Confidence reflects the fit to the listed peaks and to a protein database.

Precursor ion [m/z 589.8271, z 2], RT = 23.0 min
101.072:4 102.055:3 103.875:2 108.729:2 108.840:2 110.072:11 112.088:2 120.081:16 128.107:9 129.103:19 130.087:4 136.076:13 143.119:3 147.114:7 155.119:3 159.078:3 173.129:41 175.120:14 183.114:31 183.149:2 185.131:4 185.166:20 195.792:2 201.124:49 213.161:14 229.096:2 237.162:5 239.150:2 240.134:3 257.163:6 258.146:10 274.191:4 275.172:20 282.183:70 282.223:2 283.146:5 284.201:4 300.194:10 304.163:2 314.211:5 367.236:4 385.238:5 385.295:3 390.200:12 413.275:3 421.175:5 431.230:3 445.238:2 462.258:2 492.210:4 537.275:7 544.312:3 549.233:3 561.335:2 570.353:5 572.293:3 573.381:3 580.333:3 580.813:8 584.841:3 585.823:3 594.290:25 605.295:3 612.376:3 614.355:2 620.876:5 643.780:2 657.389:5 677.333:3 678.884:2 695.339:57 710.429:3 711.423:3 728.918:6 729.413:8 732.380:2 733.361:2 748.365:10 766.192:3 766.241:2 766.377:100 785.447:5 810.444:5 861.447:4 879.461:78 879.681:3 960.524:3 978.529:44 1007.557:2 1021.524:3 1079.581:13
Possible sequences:
  VTVIATGFDQK: 99%
Chemical formula: C53H87N13O17
Theoretical neutral mass: 1177.6343 Da
Error: +4.5 ppm
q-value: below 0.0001
Source protein: Cell division protein FtsZ (ftsZ, A0A6N7IVS4)
Protein positions: 308-318
Precursor neutral mass: 1177.640 Da
Order not shown by the fragments: none
Fragment matches: 101.072 imm(Q), 120.081 imm(F), 129.103 y1-18, 130.087 y1-17, 147.114 y1, 159.078 internal-TG, 173.129 a2, 183.114 b2-18, 185.131 internal-IA, 185.166 internal-VI-28, 201.124 b2, 213.161 internal-VI, 257.163 y2-18, 258.146 y2-17, 275.172 y2, 282.183 b3-18, 300.194 b3, 314.211 internal-TVI, 390.200 y3, 413.275 b4, 421.175 internal-TGFD, 431.230 y8-18(2+), 537.275 y4, 594.290 y5, 677.333 y6-18, 695.339 y6, 748.365 y7-18, 766.377 y7, 861.447 y8-18, 879.461 y8, 960.524 y9-18, 978.529 y9, 1079.581 y10

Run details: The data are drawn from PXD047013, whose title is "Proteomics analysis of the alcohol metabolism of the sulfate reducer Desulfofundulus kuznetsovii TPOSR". The origin of the sample is Desulfofundulus sp. TPOSR. Sample conditions: strain: TPOSR (DSM 110707); genome: GCF_011393055.1; material: cells; treatment: lactate (20 mM) as electron donor; time: mid-exponential phase. The proteins were cleaved with trypsin. Recorded with HCD fragmentation (instrument: Orbitrap Exploris 480).